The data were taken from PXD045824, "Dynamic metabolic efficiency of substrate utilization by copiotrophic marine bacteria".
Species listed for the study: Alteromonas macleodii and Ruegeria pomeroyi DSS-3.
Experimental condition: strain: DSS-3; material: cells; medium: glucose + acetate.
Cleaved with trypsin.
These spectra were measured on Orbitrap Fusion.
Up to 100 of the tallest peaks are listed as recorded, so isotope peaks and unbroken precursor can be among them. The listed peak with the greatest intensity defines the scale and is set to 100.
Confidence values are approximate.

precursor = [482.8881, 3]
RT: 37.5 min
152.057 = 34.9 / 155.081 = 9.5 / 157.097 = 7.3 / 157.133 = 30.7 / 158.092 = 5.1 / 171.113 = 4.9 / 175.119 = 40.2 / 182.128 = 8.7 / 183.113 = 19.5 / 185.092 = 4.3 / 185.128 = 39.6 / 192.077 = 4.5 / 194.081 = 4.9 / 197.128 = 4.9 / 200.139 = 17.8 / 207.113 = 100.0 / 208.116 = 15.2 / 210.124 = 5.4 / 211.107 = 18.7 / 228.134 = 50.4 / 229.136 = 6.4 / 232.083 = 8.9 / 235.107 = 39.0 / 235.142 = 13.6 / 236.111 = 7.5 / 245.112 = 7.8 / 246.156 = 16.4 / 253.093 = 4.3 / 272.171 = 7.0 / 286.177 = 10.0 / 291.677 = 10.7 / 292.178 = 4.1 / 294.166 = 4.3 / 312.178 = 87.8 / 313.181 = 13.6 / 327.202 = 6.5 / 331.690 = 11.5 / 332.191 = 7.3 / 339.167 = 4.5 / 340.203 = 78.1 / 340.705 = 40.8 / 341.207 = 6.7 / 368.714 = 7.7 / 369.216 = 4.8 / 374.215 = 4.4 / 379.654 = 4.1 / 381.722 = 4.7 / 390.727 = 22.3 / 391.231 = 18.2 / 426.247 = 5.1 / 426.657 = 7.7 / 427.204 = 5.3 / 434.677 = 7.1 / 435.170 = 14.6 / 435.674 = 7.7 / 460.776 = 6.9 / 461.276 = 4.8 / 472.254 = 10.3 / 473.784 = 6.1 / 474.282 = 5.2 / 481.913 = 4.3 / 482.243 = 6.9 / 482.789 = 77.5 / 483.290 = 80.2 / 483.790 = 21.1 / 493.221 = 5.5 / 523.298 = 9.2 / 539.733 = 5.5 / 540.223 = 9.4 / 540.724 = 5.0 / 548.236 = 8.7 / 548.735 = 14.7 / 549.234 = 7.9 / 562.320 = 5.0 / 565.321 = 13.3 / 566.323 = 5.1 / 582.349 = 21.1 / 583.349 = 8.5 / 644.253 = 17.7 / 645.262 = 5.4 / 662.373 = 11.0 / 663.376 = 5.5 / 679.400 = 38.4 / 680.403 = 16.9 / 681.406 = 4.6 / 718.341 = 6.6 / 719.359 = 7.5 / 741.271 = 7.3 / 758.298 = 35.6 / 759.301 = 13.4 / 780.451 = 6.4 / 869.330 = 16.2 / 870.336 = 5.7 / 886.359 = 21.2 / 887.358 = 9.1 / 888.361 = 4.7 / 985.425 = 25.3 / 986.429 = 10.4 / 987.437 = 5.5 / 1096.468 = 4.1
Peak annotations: 175.119 y1 +R, 312.178 y2 +H, 427.204 y3 +D, 644.253 y5 +GC[+57.0215], 758.298 y6 +N, 379.654 y6++, 886.359 y7 +Q, 985.425 y8 +V, 493.221 y8++, 235.107 b2 +AY, 158.092 y1-NH3, 294.166 y2-H2O, 741.271 y6-NH3, 869.330 y7-NH3, 434.677 y7-H2O++, 435.170 y7-NH3++, 1096.468 y9-NH3, 548.236 y9-H2O++, 548.735 y9-NH3++, 207.113 a2, 327.202 int. VQV, 208.116 a2 iso1, 236.111 b2 iso1, 313.181 y2 iso1, 435.674 y7-NH3++ iso1, 549.234 y9-NH3++ iso1, 759.301 y6 iso1, 870.336 y7-NH3 iso1, 887.358 y7 iso1, 888.361 y7 iso2, 986.429 y8 iso1, 987.437 y8 iso2
Peptide: AYVQVQNGC[+57.0215]DHR (99%)
Molecular formula: C59H91N21O20S
Calculated monoisotopic mass: 1445.6470 Da
Share of listed intensity explained: 37%
From protein: MiaB-like tRNA modifying enzyme (SPO0277, Q5LX67)
Protein's organism: Ruegeria pomeroyi
Order taken from the database: A1-Y2, V3-Q4, G8-C9